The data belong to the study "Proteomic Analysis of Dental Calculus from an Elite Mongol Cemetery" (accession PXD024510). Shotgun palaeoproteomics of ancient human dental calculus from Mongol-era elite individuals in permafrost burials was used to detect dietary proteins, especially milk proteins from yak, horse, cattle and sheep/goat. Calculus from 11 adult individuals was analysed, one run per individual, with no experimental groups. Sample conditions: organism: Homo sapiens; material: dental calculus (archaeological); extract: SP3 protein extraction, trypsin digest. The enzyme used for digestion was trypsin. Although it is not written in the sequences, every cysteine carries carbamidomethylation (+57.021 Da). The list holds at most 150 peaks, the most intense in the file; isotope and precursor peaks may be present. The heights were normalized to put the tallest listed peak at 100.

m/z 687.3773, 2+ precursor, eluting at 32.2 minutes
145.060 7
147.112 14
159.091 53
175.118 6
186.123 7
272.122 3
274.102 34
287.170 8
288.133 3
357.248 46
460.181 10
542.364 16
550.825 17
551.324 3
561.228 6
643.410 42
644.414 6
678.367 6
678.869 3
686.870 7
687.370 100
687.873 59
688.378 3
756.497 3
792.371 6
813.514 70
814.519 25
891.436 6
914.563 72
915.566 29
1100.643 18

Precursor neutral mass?
The value is 1372.740 Da, the product of (m/z − 1.00728) and 2.

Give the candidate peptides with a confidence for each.
SGEWTGITGKPIK
Est. probability: 99%

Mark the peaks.
145.060 is b(2)+, 147.112 is y(1)+, 159.091 is W immonium, 186.123 is GK internal, 274.102 is b(3)+, 287.170 is TGK internal, 288.133 is WT internal, 357.248 is y(3)+, 460.181 is b(4)+, 542.364 is y(5)+, 550.825 is y(10)++, 551.324 is y(10)++ 13C, 561.228 is b(5)+, 643.410 is y(6)+, 644.414 is y(6)+ 13C, 678.367 is precursor-H2O++, 678.869 is precursor-H2O++ 13C, 687.370 is precursor++, 687.873 is precursor++ 13C, 688.378 is precursor++ 13C2, 756.497 is y(7)+, 813.514 is y(8)+, 814.519 is y(8)+ 13C, 914.563 is y(9)+, 915.566 is y(9)+ 13C, 1100.643 is y(10)+

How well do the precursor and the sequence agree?
The calculated value is m/z 687.3748, and the resulting error is +3.6 ppm.

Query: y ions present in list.
y1, y3, y5, y6, y7, y8, y9 and y10.